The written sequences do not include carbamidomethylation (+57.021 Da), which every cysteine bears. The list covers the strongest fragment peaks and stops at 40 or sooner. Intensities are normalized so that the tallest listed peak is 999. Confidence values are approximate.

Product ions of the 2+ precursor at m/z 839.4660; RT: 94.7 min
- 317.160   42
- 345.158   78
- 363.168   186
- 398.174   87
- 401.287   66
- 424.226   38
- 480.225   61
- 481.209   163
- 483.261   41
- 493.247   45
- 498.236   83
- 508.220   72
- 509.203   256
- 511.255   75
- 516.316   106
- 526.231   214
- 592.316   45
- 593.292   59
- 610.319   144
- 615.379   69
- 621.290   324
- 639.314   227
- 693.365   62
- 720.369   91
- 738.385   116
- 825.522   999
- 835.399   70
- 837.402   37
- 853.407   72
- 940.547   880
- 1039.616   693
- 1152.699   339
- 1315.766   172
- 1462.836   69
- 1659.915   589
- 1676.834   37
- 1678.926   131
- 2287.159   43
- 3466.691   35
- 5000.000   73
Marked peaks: 401.29: y3 +IIR, 516.32: y4 +D, 615.38: y5 +V, 825.52: y7 +PI, 940.55: y8 +D, 1039.62: y9 +V, 1152.70: y10 +L, 1315.77: y11 +Y, 1462.84: y12 +F, 363.17: b3 +QSF, 526.23: b4 +Y, 639.31: b5 +L, 738.39: b6 +V, 853.41: b7 +D, 345.16: b3-18, 508.22: b4-18, 509.20: b4-17, 720.37: b6-18, 835.40: b7-18, 498.24: a4, 398.17: int. SFY, 424.23: int. FYL, 511.26: int. SFYL
Top candidate: QSFYLVDPIVDIIR (prob. 0.99)
Modifications: none
Theoretical neutral mass: 1676.9138 Da
Error: +2.2 ppm
Intensity explained: 72%
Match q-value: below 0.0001
Observed mass: 1676.917 Da

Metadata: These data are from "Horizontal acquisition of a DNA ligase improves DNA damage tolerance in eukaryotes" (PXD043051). The sample material stems from Adineta vaga. Recorded for this sample: material: whole animal soluble protein extract. Digested with trypsin. Instrument = timsTOF Pro.